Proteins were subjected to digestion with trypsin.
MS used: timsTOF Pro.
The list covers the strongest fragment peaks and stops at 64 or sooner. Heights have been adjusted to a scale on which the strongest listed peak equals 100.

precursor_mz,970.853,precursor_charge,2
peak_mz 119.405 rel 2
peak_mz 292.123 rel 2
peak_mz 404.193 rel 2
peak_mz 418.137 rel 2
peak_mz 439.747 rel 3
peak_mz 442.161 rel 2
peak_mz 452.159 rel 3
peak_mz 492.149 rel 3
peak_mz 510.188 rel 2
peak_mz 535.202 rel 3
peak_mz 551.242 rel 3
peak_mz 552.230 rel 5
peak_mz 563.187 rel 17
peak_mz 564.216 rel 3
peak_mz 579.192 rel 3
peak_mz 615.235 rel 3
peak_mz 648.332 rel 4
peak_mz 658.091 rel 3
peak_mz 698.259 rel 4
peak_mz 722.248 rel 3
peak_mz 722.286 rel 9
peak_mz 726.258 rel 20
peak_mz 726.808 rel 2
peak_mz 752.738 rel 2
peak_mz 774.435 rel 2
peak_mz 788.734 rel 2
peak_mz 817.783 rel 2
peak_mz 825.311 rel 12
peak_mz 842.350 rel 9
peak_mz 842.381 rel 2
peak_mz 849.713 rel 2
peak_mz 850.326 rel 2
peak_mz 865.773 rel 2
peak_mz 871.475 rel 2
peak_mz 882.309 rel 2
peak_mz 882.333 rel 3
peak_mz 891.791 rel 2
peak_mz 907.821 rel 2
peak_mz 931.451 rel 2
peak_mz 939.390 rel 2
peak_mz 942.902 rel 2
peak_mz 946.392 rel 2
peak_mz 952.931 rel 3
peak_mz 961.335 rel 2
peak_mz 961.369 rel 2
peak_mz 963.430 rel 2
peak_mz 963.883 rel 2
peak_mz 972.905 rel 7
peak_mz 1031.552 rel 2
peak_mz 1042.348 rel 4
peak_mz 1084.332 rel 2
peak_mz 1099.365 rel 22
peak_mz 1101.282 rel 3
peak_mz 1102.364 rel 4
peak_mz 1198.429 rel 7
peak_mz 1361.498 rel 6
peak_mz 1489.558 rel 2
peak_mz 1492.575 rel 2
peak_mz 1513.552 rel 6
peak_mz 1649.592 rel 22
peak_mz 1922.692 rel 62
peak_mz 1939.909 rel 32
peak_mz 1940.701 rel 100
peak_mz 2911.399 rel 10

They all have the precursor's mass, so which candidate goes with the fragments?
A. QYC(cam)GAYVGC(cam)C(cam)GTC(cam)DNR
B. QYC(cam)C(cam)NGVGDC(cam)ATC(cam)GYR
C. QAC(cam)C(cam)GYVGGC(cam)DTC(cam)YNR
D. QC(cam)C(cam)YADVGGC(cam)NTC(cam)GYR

Candidate A. The counts of b and y ions that match are 13 for A, 5 for B, 0 for C and 1 for D.

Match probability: 99%
Annotation:
* 404.193 = y3
* 452.159 = b3
* 492.149 = b4-NH3
* 563.187 = b5-NH3
* 564.216 = y4
* 722.286 = y6
* 726.258 = b6-NH3
* 825.311 = y14^2
* 842.350 = b7
* 882.309 = y7
* 882.333 = b8-NH3
* 1042.348 = y8
* 1099.365 = y9
* 1198.429 = y10
* 1361.498 = y11
* 1489.558 = y13
* 1649.592 = y14
* 1940.701 = p